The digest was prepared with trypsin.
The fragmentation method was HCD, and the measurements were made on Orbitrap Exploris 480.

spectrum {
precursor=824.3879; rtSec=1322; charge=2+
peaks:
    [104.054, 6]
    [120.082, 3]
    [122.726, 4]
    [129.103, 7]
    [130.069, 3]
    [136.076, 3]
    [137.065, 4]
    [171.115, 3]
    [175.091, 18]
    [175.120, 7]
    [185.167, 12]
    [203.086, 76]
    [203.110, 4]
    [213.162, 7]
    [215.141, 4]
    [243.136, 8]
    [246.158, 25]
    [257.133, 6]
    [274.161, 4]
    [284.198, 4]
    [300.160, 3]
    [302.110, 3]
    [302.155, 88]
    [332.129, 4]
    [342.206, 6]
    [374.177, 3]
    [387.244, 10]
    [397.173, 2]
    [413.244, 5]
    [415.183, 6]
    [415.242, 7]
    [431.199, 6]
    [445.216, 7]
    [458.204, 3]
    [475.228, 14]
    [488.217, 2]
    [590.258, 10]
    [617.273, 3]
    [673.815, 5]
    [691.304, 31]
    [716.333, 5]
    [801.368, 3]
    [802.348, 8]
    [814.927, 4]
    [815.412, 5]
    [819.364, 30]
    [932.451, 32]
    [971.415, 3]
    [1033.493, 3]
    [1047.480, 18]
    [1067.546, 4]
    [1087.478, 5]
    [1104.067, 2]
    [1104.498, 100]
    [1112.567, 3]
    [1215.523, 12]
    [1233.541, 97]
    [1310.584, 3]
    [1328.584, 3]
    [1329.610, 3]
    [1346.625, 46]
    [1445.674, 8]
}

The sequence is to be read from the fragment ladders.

Precursor neutral mass is 1646.761 Da (m/z 824.3879, charge state 2+).

y series, reading in from the C-terminus, initial value water plus a proton (19.018):
y1 175.120: +156.102 = R
y2 246.158: +71.038 = A
y4 475.228: +229.070 = a gap, perhaps D + N
y5 590.258: +115.030 = D
y6 691.304: +101.046 = T
y7 819.364: +128.060 = Q
y8 932.451: +113.087 = L/I
y9 1047.480: +115.029 = D
y10 1104.498: +57.018 = G
y11 1233.541: +129.043 = E
y12 1346.625: +113.084 = L/I
Last y ion to whole peptide (MH+): 301.14 = an unassigned stretch

b-ion ladder, read starting at the N-terminus, from a single proton (1.007):
b2 203.086: +202.079 = a gap, perhaps A + M, or C + V, or D + S, or T + T
b3 302.155: +99.069 = V
b4 415.242: +113.087 = L/I
b(n) 716.333: +301.091 = a gap, perhaps D + W

These singly charged ions give only part of the sequence: [202.079 Da]VLEGDLQTD[229.070 Da]AR. L = Leu or Ile.

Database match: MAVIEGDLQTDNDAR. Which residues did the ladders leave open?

202.079: MA, 202.078 by calculation
229.070: ND, 229.070 by calculation
Total: 1646.757 Da calculated, 1646.761 Da from the precursor.

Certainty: very strong, 99%
What each peak is:
| m/z | ion |
|---|---|
| 104.054 | M immonium |
| 171.115 | internal AV |
| 175.091 | a2 |
| 175.120 | y1 |
| 185.167 | internal VI-CO |
| 203.086 | b2 |
| 213.162 | internal VI |
| 215.141 | internal IE-CO |
| 243.136 | internal IE |
| 246.158 | y2 |
| 274.161 | a3 |
| 284.198 | internal AVI |
| 300.160 | internal IEG |
| 302.155 | b3 |
| 342.206 | internal VIE |
| 387.244 | a4 |
| 413.244 | internal AVIE |
| 415.183 | internal IEGD |
| 415.242 | b4 |
| 458.204 | y4-NH3 |
| 475.228 | y4 |
| 590.258 | y5 |
| 617.273 | y11^2 |
| 673.815 | y12^2 |
| 691.304 | y6 |
| 716.333 | b7 |
| 819.364 | y7 |
| 932.451 | y8 |
| 1047.480 | y9 |
| 1087.478 | y10-NH3 |
| 1104.498 | y10 |
| 1215.523 | y11-H2O |
| 1233.541 | y11 |
| 1329.610 | y12-NH3 |
| 1346.625 | y12 |